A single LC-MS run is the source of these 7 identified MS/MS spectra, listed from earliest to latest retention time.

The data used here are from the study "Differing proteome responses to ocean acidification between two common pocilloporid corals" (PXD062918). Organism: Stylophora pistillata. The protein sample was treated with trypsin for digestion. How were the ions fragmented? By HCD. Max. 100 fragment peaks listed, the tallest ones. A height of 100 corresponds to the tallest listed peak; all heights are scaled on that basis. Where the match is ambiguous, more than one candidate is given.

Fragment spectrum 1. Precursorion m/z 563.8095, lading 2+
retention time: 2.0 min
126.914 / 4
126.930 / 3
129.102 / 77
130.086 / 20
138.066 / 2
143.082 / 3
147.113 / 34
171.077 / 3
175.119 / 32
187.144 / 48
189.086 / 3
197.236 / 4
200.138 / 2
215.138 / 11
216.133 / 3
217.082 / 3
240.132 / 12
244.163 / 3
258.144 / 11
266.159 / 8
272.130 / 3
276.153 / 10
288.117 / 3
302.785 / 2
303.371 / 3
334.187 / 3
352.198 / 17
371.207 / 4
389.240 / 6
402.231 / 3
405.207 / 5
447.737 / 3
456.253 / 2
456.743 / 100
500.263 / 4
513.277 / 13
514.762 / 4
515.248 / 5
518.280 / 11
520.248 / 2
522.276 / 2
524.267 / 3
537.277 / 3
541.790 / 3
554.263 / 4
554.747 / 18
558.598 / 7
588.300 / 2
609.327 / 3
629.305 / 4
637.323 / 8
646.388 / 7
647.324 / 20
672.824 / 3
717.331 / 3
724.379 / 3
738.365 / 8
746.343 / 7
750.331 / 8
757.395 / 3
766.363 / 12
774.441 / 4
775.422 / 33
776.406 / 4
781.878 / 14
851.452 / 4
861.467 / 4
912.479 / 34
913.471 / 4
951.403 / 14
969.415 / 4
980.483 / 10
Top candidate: TLHKEELEK
Chance of being right: 99%
Other candidates: none
Mass error: +1.3 ppm
Bonds covered: 8 of 8
Precursor neutral mass: 1125.604 Da
Order not shown by the fragments: none
Marked peaks:
* 456.743 = y7²⁺
* 129.102 = y1-H2O
* 187.144 = a2
* 912.479 = y7
* 147.113 = y1
* 775.422 = y6
* 647.324 = y5
* 130.086 = y1-NH3
* 352.198 = b3
* 513.277 = y8²⁺
* 518.280 = y4
* 215.138 = b2
* 258.144 = y2-H2O
* 276.153 = y2
* 738.365 = b6
* 266.159 = internal-HK
* 389.240 = y3
* 500.263 = y4-H2O
* 851.452 = b7
* 629.305 = y5-H2O
* 447.737 = y7-H2O²⁺
* 334.187 = b3-H2O
* 609.327 = b5
* 757.395 = y6-H2O

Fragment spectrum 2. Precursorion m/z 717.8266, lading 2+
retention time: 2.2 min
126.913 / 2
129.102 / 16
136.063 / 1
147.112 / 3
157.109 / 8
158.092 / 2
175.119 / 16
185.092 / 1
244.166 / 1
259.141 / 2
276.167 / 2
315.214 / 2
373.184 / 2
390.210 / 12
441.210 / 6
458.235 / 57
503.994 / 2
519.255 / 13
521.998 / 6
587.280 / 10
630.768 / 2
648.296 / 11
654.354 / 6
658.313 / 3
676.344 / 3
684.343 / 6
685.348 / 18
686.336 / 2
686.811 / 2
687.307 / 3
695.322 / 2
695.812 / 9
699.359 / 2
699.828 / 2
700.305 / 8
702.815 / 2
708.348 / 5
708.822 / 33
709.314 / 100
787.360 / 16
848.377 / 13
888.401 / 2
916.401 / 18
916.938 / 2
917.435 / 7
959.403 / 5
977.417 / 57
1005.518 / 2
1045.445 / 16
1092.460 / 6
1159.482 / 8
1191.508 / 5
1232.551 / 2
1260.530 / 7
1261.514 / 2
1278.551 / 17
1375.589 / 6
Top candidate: RSVDEAEEENTR
Chance of being right: 99%
Other candidates: none
Mass error: +0.3 ppm
Bonds covered: 10 of 11
Precursor neutral mass: 1433.639 Da
Order not shown by the fragments: V3-D4
Marked peaks:
* 709.314 = precursor-NH3²⁺
* 458.235 = b4
* 977.417 = y8
* 708.822 = precursor-H2O²⁺
* 916.401 = b8
* 1278.551 = y11
* 175.119 = y1
* 787.360 = b7
* 1045.445 = b9
* 848.377 = y7
* 519.255 = y4
* 390.210 = y3
* 648.296 = y5
* 587.280 = b5
* 1159.482 = b10
* 157.109 = y1-H2O
* 1260.530 = b11
* 441.210 = b4-NH3
* 959.403 = y8-H2O
* 1191.508 = y10
* 658.313 = b6
* 276.167 = y2
* 259.141 = y2-NH3
* 373.184 = y3-NH3
* 1261.514 = y11-NH3
* 888.401 = a8
* 315.214 = a3
* 630.768 = b11²⁺
* 158.092 = y1-NH3

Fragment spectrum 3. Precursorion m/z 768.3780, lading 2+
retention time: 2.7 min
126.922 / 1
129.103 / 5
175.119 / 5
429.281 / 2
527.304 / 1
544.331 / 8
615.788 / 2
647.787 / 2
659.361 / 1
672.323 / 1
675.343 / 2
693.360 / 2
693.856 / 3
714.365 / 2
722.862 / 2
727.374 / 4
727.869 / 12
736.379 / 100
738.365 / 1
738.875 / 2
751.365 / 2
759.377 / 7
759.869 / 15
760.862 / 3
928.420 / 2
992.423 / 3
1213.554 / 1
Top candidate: KITEM[Oxidation]EEDNRVR
Chance of being right: 90%
Other candidates: none
Mass error: +0.3 ppm
Bonds covered: 4 of 11
Precursor neutral mass: 1534.741 Da
Order not shown by the fragments: K1-I2, T3-E7, N9-V11
Marked peaks:
* 736.379 = precursor-CH4SO²⁺
* 759.869 = precursor-NH3²⁺
* 544.331 = y4
* 759.377 = precursor-H2O²⁺
* 175.119 = y1
* 992.423 = b8
* 928.420 = b8-CH4SO
* 615.788 = y10-CH4SO²⁺
* 647.787 = y10²⁺
* 527.304 = y4-NH3
* 672.323 = b11-H2O²⁺
* 659.361 = y5

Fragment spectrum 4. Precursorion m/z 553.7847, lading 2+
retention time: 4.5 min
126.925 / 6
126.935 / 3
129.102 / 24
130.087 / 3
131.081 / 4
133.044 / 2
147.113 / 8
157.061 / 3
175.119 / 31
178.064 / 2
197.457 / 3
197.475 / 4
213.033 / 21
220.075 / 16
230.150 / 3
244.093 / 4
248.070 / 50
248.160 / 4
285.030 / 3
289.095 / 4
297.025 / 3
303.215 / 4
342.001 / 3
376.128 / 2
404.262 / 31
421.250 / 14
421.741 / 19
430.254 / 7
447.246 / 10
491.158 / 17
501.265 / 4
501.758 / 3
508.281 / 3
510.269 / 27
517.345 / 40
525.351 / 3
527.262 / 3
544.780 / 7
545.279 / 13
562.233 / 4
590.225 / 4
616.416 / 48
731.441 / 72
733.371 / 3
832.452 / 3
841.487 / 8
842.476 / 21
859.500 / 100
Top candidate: SC[Carbamidomethyl]QDVITKR
Chance of being right: 99%
Other candidates: none
Mass error: -0.1 ppm
Bonds covered: 8 of 8
Precursor neutral mass: 1105.555 Da
Order not shown by the fragments: none
Marked peaks:
* 859.500 = y7
* 731.441 = y6
* 248.070 = b2
* 616.416 = y5
* 517.345 = y4
* 175.119 = y1
* 404.262 = y3
* 510.269 = y8²⁺
* 842.476 = y7-NH3
* 421.741 = y7-NH3²⁺
* 491.158 = b4
* 220.075 = a2
* 421.250 = y7-H2O²⁺
* 841.487 = y7-H2O
* 430.254 = y7²⁺
* 544.780 = precursor-H2O²⁺
* 303.215 = y2
* 590.225 = b5
* 244.093 = internal-QD
* 562.233 = a5
* 501.265 = y8-H2O²⁺
* 289.095 = internal-C[Carbamidomethyl]Q
* 501.758 = y8-NH3²⁺
* 230.150 = internal-TK
* 376.128 = b3
* 133.044 = C(cam) immonium

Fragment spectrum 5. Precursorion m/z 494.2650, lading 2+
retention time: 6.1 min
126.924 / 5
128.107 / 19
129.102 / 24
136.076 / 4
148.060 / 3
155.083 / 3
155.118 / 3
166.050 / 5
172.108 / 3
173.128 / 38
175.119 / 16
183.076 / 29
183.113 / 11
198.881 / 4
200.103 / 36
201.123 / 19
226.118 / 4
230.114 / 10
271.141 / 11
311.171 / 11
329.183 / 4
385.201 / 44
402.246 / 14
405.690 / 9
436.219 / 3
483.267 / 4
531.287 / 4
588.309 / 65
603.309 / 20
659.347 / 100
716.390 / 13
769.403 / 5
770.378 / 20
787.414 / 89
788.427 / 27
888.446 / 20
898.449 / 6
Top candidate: VTQAGENLR
Chance of being right: 99%
Other candidates: none
Mass error: +1.0 ppm
Bonds covered: 7 of 8
Precursor neutral mass: 986.515 Da
Order not shown by the fragments: N7-L8
Marked peaks:
* 659.347 = y6
* 787.414 = y7
* 588.309 = y5
* 385.201 = y7-H2O²⁺
* 173.128 = a2
* 200.103 = internal-QA
* 888.446 = y8
* 770.378 = y7-NH3
* 201.123 = b2
* 175.119 = y1
* 402.246 = y3
* 183.113 = b2-H2O
* 311.171 = b3-H2O
* 230.114 = internal-TQ
* 769.403 = y7-H2O
* 531.287 = y4
* 329.183 = b3
* 436.219 = y8-NH3²⁺
* 172.108 = internal-QA-CO

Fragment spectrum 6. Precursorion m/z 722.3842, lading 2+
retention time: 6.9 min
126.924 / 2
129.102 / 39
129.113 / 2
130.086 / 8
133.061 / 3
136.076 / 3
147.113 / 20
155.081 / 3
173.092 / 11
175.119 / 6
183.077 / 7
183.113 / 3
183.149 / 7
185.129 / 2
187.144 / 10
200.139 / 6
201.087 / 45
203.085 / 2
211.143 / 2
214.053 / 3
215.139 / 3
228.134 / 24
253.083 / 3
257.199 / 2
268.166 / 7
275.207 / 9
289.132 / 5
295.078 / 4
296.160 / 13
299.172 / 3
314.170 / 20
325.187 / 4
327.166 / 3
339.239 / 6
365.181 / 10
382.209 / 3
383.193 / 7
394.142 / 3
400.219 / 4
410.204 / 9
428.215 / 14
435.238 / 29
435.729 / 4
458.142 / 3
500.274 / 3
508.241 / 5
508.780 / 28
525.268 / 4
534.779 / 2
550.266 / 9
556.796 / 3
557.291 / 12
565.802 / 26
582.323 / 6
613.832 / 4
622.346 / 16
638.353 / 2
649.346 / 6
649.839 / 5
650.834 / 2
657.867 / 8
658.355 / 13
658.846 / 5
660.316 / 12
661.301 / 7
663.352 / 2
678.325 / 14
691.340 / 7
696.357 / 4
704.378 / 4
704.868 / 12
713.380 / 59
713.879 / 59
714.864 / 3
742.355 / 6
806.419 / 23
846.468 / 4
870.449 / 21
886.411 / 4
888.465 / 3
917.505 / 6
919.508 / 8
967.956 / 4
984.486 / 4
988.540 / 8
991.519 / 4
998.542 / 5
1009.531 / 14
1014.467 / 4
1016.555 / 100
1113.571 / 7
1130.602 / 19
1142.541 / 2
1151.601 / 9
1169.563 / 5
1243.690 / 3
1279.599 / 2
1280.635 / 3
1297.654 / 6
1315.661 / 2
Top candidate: EALNPIKQDC[Carbamidomethyl]KK
Chance of being right: 99%
Other candidates: none
Mass error: -0.9 ppm
Bonds covered: 11 of 11
Precursor neutral mass: 1442.754 Da
Order not shown by the fragments: none
Marked peaks:
* 1016.555 = y8
* 713.879 = precursor-NH3²⁺
* 713.380 = precursor-H2O²⁺
* 201.087 = b2
* 129.102 = y1-H2O
* 435.238 = y3
* 508.780 = y8²⁺
* 565.802 = y9²⁺
* 228.134 = internal-LN
* 806.419 = y6
* 314.170 = b3
* 147.113 = y1
* 1130.602 = y9
* 622.346 = y10²⁺
* 1009.531 = b9
* 678.325 = y5
* 428.215 = b4
* 296.160 = b3-H2O
* 557.291 = y9-NH3²⁺
* 660.316 = y5-H2O
* 173.092 = a2
* 410.204 = b4-H2O
* 550.266 = y4
* 275.207 = y2
* 130.086 = y1-NH3
* 657.867 = y11²⁺
* 919.508 = y7
* 661.301 = y5-NH3
* 183.149 = internal-PI-CO
* 1113.571 = y9-NH3
* 183.077 = b2-H2O
* 200.139 = internal-LN-CO
* 339.239 = internal-PIK
* 1297.654 = b11
* 742.355 = internal-PIKQDC[Carbamidomethyl]
* 582.323 = internal-PIKQD
* 649.346 = y11-NH3²⁺
* 1169.563 = b10
* 289.132 = internal-C[Carbamidomethyl]K
* 998.542 = y8-H2O
* 508.241 = b5-NH3
* 991.519 = b9-H2O
* 613.832 = y10-NH3²⁺
* 325.187 = internal-LNP
* 400.219 = a4
* 525.268 = b5
* 1243.690 = y10
* 500.274 = y8-NH3²⁺
* 299.172 = internal-ALN
* 556.796 = y9-H2O²⁺
* 1280.635 = b11-NH3
* 211.143 = internal-PI
* 257.199 = y2-H2O
* 185.129 = internal-AL
* 638.353 = b6
Probably co-isolated: M[Oxidation]M[Oxidation]YAATNNELKK/2 at m/z 723.34, with b2 295.078, b3 458.142, y7 846.468, y8 917.505, y9 988.540, y10 1151.601

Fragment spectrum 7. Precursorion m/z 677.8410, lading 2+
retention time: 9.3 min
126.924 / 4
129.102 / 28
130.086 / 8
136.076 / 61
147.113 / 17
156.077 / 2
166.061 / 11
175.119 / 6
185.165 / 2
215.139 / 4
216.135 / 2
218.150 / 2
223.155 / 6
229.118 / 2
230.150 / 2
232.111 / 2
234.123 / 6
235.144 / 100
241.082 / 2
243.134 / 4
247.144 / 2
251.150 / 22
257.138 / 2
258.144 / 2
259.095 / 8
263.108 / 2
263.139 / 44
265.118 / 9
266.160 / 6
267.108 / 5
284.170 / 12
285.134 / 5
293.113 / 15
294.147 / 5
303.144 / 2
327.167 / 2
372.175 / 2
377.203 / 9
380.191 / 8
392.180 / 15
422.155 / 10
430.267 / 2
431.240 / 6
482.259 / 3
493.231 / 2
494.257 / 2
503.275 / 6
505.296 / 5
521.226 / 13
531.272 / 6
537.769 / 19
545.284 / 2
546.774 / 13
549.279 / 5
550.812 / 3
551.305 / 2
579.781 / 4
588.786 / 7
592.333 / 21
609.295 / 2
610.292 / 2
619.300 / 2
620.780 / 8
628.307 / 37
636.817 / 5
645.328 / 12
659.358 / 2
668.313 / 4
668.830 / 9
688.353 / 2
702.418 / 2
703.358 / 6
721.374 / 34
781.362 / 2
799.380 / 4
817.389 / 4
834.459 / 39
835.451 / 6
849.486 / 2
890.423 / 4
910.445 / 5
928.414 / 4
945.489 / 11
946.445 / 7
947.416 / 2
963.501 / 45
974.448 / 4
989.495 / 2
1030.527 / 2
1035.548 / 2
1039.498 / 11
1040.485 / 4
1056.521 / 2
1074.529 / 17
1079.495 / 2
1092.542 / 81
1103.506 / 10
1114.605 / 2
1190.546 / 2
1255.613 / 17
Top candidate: VYEEIESKTEK
Chance of being right: 99%
Other candidates: none
Mass error: +0.8 ppm
Bonds covered: 9 of 10
Precursor neutral mass: 1353.667 Da
Order not shown by the fragments: T9-E10
Marked peaks:
* 235.144 = a2
* 1092.542 = y9
* 136.076 = Y immonium
* 963.501 = y8
* 263.139 = b2
* 834.459 = y7
* 628.307 = y10²⁺
* 721.374 = y6
* 129.102 = y1-H2O
* 592.333 = y5
* 537.769 = y9-H2O²⁺
* 147.113 = y1
* 1074.529 = y9-H2O
* 1255.613 = y10
* 293.113 = internal-YE
* 392.180 = b3
* 546.774 = y9²⁺
* 521.226 = b4
* 945.489 = y8-H2O
* 422.155 = internal-YEE
* 377.203 = y3
* 668.830 = precursor-H2O²⁺
* 265.118 = internal-YE-CO
* 259.095 = internal-EE
* 130.086 = y1-NH3
* 703.358 = y6-H2O
* 505.296 = y4
* 215.139 = internal-EI-CO
* 243.134 = internal-EI
* 482.259 = y8²⁺
* 372.175 = internal-EEI
* 258.144 = y2-H2O
* 216.135 = internal-SK
* 241.082 = internal-EE-H2O
* 619.300 = y10-H2O²⁺
* 493.231 = a4
* 1190.546 = b10-H2O
* 230.150 = internal-KT